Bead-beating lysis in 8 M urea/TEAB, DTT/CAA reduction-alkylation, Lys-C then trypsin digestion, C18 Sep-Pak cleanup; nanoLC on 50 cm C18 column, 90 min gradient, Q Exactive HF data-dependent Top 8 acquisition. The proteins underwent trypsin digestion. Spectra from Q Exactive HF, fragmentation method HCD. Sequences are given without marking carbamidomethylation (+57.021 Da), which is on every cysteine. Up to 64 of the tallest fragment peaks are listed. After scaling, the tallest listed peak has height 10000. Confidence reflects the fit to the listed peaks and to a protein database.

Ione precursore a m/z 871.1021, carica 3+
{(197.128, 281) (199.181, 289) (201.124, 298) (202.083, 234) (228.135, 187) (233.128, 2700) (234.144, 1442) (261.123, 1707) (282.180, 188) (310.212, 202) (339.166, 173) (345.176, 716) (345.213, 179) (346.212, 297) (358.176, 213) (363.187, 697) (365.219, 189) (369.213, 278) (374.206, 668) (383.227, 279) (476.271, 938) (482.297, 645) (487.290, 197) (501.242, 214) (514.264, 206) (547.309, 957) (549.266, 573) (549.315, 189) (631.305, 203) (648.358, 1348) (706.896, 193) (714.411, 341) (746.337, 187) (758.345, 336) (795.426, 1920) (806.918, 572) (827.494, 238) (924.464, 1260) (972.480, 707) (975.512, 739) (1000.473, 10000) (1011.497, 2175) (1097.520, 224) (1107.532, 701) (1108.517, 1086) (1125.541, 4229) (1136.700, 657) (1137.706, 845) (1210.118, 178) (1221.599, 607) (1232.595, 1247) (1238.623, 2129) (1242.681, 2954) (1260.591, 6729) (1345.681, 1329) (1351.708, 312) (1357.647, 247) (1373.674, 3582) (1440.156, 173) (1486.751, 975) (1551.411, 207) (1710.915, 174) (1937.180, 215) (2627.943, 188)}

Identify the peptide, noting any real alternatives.
(pyro)-QVFERDLEPYIINSEFTALESK
Probability: 0.99

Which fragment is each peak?
202.083 -> int NS | 228.135 -> int IN | 233.128 -> int PY-CO | 234.144 -> y(2) | 261.123 -> int PY | 345.176 -> y(3)-H2O | 358.176 -> b(3) | 363.187 -> y(3) | 374.206 -> int PYI | 476.271 -> y(4) | 487.290 -> int PYII | 514.264 -> int ERDL | 547.309 -> y(5) | 549.266 -> b(9)²⁺ | 648.358 -> y(6) | 758.345 -> b(6) | 795.426 -> y(7) | 924.464 -> y(8) | 972.480 -> a(8) | 1000.473 -> b(8) | 1011.497 -> y(9) | 1097.520 -> b(9) | 1107.532 -> y(10)-H2O | 1108.517 -> y(10)-NH3 | 1125.541 -> y(10) | 1221.599 -> y(11)-NH3 | 1232.595 -> a(10) | 1238.623 -> y(11) | 1260.591 -> b(10) | 1345.681 -> a(11) | 1351.708 -> y(12) | 1373.674 -> b(11) | 1486.751 -> b(12)